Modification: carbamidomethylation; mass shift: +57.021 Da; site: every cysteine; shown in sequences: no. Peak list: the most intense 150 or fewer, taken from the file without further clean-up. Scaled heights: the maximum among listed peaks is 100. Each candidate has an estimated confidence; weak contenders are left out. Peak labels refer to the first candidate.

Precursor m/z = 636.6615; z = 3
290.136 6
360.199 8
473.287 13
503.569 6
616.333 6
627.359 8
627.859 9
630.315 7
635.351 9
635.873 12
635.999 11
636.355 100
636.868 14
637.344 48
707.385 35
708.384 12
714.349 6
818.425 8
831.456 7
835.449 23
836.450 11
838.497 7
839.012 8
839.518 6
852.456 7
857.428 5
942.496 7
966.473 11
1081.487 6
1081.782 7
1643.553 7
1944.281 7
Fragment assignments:
m/z 360.199: y3
m/z 473.287: y4
m/z 627.359: b6
m/z 707.385: y6
m/z 708.384: y6 iso1
m/z 818.425: y7-17
m/z 835.449: y7
m/z 836.450: y7 iso1
m/z 942.496: b8
m/z 966.473: y8
Suggested sequence: VLVESVEWMQAYLNAR (fairly confident)
PTMs: none
Formula: C86H134N22O25S
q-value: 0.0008
Source protein: Uncharacterized protein (MXAN_2454, Q1D9J9)
Organism: Myxococcus xanthus
Specificity: one end was not made by the enzyme

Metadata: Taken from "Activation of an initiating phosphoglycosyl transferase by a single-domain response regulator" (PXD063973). The sample was prepared from Myxococcus xanthus DK 1622. Recorded for this sample: strain: DK1622 background; material: cells. Digestion: trypsin. How were the spectra acquired? On Orbitrap Exploris 480, using HCD.